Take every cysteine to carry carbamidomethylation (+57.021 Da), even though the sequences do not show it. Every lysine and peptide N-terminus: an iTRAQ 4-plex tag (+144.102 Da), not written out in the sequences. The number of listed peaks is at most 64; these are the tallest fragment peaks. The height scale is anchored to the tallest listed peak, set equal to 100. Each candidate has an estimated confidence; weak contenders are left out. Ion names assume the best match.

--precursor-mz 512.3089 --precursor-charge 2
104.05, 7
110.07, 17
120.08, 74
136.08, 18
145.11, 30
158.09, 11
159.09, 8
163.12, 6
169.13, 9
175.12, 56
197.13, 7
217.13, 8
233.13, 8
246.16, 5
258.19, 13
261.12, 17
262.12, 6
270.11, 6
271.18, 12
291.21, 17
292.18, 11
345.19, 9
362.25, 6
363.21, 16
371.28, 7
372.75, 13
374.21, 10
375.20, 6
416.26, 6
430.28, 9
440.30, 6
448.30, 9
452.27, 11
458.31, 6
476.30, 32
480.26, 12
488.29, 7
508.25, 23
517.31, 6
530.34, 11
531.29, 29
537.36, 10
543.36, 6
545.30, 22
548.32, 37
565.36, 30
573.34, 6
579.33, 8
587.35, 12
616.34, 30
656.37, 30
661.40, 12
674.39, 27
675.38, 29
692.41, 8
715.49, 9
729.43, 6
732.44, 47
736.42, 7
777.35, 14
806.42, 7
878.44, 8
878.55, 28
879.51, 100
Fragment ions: 175.12: y1 +R | 548.32: y4 +PYI | 661.40: y5 +L | 732.44: y6 +A | 292.18: b1 +F | 363.21: b2 +A | 476.30: b3 +L | 736.42: b5 +PY | 158.09: y1-NH3 | 271.18: y2-NH3 | 531.29: y4-NH3 | 448.30: a3 | 374.21: LPY internal | 120.08: imm(F) | 136.08: imm(Y) | 145.11: tag ion
Matches:
#1 FALPYIR, probability 95%
PTMs: only the fixed ones
Intensity explained: 38%
Cleavages seen: 5 of 6
Measured neutral mass: 1022.603 Da
Order not fixed by the main ion series: P4-Y5

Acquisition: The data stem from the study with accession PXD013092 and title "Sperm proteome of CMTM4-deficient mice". The specimen is from Mus musculus. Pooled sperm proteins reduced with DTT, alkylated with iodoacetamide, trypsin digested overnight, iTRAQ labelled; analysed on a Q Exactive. Sample details: material: sperm; itraq mix: Cmtm4 knockout and wild type. The digest was prepared with trypsin. Spectra were acquired on Q Exactive.